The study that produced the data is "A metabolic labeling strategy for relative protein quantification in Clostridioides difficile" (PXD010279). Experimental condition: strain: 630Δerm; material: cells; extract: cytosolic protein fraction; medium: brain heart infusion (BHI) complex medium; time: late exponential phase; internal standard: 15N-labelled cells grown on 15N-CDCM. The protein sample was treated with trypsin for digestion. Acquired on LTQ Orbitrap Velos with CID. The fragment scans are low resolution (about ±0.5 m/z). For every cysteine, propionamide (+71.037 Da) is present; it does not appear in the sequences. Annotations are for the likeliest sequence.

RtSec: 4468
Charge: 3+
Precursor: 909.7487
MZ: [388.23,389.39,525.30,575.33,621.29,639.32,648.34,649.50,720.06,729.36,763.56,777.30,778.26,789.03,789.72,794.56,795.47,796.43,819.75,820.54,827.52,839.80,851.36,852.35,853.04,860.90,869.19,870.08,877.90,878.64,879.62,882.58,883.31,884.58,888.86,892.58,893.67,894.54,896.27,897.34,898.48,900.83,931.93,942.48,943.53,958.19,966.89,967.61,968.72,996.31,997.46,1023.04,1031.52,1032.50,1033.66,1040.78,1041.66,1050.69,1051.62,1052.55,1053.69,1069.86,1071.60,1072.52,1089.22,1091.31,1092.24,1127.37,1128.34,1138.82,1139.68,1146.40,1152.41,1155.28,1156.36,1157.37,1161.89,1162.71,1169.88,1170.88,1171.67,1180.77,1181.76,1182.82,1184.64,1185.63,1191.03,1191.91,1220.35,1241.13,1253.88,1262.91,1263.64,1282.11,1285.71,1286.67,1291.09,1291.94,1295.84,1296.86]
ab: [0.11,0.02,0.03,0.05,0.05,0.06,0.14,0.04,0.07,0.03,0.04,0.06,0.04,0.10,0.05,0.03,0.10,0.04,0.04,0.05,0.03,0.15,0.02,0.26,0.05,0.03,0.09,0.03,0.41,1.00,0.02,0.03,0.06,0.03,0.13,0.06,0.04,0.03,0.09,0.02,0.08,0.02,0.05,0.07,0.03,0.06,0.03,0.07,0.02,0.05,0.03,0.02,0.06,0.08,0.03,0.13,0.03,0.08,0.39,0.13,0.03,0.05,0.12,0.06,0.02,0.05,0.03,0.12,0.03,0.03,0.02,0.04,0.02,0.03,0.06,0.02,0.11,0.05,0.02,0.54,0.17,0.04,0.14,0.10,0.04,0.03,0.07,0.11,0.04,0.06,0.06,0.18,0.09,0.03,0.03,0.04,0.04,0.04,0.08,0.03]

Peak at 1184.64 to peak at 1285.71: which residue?
For a gap of 101.07, the match is threonine (T), with residue mass 101.05.

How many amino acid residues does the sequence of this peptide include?
Its length is 23 residues.

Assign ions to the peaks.
388.23 -> y4, 795.47 -> y7 +FPY, 942.48 -> y8 +M[+15.9949], 1071.60 -> y9 +E, 1184.64 -> y10 +L, 1285.71 -> y11 +T, 1241.13 -> y21++, 777.30 -> b7, 1170.88 -> b19++, 1262.91 -> b21++ +PS, 1291.09 -> b22++ +G, 1181.76 -> y20-H2O++, 648.34 -> b6 or y6, 1040.78 -> y17++ or b17++, 389.39 -> y4 13C, 778.26 -> b7 13C, 796.43 -> y7 13C, 943.53 -> y8 13C, 1072.52 -> y9 13C, 1185.63 -> y10 13C

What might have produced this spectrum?
MDTAQTEKPNYYTLEM[+15.9949]FPYPSGK - 99%

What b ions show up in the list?
b7, b19, b21 and b22.

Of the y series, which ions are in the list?
y4, y7, y8, y9, y10, y11 and y21.

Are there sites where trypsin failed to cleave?
There are none.